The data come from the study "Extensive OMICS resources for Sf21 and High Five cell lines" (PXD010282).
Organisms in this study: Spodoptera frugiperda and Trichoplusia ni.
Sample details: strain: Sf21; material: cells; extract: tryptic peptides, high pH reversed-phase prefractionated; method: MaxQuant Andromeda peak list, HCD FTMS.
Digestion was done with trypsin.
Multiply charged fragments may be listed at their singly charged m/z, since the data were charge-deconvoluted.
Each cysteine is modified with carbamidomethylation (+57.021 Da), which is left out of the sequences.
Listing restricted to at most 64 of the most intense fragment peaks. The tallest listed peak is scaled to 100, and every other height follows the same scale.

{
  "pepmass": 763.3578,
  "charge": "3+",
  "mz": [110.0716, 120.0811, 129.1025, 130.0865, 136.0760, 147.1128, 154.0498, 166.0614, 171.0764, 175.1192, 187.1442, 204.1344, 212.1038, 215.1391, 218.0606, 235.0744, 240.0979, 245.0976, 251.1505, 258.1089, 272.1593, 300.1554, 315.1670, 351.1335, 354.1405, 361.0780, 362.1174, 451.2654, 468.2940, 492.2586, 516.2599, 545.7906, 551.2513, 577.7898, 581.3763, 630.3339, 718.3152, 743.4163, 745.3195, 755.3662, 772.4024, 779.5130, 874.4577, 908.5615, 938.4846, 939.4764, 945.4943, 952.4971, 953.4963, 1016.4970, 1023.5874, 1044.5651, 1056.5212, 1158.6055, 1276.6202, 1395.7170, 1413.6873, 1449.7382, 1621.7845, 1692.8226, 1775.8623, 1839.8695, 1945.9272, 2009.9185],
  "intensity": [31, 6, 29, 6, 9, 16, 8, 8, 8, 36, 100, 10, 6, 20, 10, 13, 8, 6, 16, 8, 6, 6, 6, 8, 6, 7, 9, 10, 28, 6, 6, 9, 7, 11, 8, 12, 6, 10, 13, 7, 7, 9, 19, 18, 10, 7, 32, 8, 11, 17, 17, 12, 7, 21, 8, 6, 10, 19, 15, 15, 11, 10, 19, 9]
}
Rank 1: TISM[Oxidation]M[Oxidation]AGDGPHNVAMLNNGAVR (prob. 99%)
Molecular formula: C92H154N30O32S3 | Error: +0.4 ppm | Share of listed intensity explained: 45% | Measured neutral mass: 2287.052 Da
Fragment matches: y1 at 175.12, y6 at 630.33, y7 at 743.42, y8 at 874.46, y9 at 945.49, y10 at 1044.57, y11 at 1158.61, y14 at 1449.74, y16 at 1621.78, y17 at 1692.82, y18 at 1839.87, b2 at 215.14, y18-CH4SO at 1775.86, y20-CH4SO at 2009.92, a2 at 187.14, int SM[Oxidation] at 235.07, imm H at 110.07